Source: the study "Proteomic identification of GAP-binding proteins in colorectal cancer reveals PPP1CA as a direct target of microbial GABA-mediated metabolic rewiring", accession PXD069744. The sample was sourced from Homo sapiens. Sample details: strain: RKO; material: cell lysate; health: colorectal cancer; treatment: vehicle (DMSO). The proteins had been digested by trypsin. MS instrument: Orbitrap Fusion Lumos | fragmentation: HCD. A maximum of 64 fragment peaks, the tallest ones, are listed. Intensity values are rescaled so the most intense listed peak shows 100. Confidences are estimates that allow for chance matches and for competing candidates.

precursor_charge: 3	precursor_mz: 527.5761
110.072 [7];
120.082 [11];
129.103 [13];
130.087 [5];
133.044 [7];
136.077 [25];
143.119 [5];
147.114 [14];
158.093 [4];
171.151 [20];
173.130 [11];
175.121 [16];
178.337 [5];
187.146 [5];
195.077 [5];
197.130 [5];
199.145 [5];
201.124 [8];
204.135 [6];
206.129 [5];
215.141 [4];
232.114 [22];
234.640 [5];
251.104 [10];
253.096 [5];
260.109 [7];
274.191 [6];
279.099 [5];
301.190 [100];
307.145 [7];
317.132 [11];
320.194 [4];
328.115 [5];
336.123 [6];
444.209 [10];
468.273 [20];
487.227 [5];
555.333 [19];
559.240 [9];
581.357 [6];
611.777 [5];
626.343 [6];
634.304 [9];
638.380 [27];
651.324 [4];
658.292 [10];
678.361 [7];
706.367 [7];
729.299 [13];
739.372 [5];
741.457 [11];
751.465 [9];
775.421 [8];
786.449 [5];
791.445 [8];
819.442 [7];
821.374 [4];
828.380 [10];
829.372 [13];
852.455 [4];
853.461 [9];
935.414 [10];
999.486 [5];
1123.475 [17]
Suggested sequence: VVC[Carbamidomethyl]VGMNYVDHC[Carbamidomethyl]K
Probability: 99%
Theoretical neutral mass: 1579.6945 Da; Mass error: +7.5 ppm; Share of listed intensity explained: 27%; Residues the ladder does not order: G5-M6
Peak annotations: 110.07: Imm-H; 129.10: y1-18; 130.09: y1-17; 133.04: Imm-C(cam); 136.08: Imm-Y; 147.11: y1; 171.15: a2; 199.15: b2; 307.15: y2; 317.13: internal C[Carbamidomethyl]VG; 444.21: y3; 559.24: y4; 611.78: y10(2+); 658.29: y5; 821.37: y6; 935.41: y7; 1123.48: y9
Probable co-eluting peptide: NQDHYAVLGLGHVR/3 at m/z 526.95, with 175.12: y1; 274.19: y2; 468.27: y4; 581.36: y5; 638.38: y6; 729.30: b6; 751.47: y7